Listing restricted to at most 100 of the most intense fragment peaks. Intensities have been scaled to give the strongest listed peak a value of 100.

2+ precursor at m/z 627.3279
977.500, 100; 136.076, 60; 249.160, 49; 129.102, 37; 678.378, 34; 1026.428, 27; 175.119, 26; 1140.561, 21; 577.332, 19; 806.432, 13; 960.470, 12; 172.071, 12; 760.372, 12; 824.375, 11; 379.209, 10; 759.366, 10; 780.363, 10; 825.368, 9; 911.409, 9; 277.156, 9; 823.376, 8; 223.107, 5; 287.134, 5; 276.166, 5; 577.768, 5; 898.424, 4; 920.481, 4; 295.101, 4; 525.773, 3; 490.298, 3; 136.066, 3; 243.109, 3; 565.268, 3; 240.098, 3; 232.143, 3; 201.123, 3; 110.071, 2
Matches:
1. IYGNQTSTITR (99%)
Elemental formula: C53H88N16O19
Precursor error: +0.1 ppm
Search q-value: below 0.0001
Neutral mass: 1252.641 Da
Residues whose order the peaks leave open: T8-I9
Identified fragments: y9 = 977.500, imm Y = 136.076, a2 = 249.160, y6 = 678.378, y1 = 175.119, y10 = 1140.561, y5 = 577.332, y7 = 806.432, b9-H2O = 960.470, int GN = 172.071, b2 = 277.156, y2 = 276.166, y8 = 920.481, y4 = 490.298, int NQ = 243.109
Likely interfering peptide: VKDMSQADFGR, charge 2, m/z 627.30; its peaks: y3 = 379.209, y7 = 780.363, y8 = 911.409, y9 = 1026.428

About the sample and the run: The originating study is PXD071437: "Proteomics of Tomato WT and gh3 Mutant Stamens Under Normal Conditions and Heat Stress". Sample source (organism): Solanum lycopersicum. Recorded for this sample: strain: Micro-Tom; material: stamens from 10 mm floral buds. Protein cleavage by trypsin. Acquisition instrument: Q Exactive.